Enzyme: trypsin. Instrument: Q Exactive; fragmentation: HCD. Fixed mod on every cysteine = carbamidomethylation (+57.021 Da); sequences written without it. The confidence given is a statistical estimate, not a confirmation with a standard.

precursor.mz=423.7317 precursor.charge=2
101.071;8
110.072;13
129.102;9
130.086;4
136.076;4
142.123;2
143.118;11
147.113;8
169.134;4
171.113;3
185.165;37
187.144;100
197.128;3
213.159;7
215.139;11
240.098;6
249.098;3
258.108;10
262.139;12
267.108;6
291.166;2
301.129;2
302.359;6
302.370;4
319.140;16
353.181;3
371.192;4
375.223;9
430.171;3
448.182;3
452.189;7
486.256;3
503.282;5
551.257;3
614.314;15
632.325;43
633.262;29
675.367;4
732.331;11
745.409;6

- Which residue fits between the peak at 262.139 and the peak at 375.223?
  The two peaks differ by 113.084; this matches leucine or isoleucine (L/I), residue mass 113.084.

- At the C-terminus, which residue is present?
  Lysine, symbol K.

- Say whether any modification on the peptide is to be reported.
  None.

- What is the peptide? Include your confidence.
  - TIEQIDK, 99%

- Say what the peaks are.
  y1 = 147.113, y2 = 262.139, y3 = 375.223, y4 = 503.282, y5 = 632.325, y6 = 745.409, b2 = 215.139, y1-H2O = 129.102, y1-NH3 = 130.086, y4-NH3 = 486.256, y5-H2O = 614.314, b2-H2O = 197.128, a2 = 187.144, internal EQ-H2O = 240.098, internal EQ = 258.108, internal IEQ-H2O = 353.181, internal IEQ = 371.192, immonium Q = 101.071